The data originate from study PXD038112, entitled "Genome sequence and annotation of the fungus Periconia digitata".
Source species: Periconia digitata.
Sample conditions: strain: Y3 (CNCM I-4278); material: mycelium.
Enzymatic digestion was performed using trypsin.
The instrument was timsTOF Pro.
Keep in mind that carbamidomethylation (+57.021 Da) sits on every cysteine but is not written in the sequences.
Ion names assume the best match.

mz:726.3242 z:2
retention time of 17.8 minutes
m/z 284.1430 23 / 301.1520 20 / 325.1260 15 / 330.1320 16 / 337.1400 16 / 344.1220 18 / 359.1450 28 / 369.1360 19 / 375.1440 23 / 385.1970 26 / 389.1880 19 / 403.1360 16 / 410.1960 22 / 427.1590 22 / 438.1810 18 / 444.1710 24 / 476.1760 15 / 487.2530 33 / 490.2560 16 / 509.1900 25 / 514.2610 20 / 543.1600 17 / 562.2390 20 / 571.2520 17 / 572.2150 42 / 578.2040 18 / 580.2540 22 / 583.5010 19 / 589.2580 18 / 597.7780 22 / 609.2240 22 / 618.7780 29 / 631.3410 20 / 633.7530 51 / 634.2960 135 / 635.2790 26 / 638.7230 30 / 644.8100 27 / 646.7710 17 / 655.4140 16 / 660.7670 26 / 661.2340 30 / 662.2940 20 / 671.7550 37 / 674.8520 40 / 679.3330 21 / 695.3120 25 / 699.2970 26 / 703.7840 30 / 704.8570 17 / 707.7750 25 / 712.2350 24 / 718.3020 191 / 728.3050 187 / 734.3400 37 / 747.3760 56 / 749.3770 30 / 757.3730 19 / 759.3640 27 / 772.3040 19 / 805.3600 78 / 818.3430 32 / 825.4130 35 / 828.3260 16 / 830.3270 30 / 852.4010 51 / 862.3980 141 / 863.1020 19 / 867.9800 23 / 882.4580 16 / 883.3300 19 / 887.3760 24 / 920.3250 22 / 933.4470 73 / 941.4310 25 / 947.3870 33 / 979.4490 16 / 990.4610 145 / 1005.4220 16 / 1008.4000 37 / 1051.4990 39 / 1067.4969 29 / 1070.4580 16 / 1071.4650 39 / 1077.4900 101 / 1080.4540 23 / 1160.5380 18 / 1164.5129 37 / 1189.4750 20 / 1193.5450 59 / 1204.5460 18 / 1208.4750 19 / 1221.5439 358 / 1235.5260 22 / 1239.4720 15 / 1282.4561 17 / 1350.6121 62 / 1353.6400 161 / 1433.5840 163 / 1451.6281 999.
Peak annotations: 634.30 is y5, 747.38 is y6, 862.40 is y7, 933.45 is y8, 990.46 is y9, 1077.49 is y10, 1164.51 is y11, 1221.54 is y12, 1350.61 is y13, 375.14 is b4, 818.34 is b9, 947.39 is b10, 444.17 is b5-H2O, 572.22 is b7-H2O, 1451.63 is precursor
Proposed peptide: TEGSSGADIEGLCR
Chance of being right: 99%
Modifications: only the fixed ones
Molecular formula: C56H94N18O25S
Share of listed intensity explained: 46%
Bond coverage: 10 of 13
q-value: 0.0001
Source protein: AAA+ ATPase domain-containing protein (PDIGIT_LOCUS13814, A0A9W4UR95)
Position in protein: 674-687
Order taken from the database: G11-R14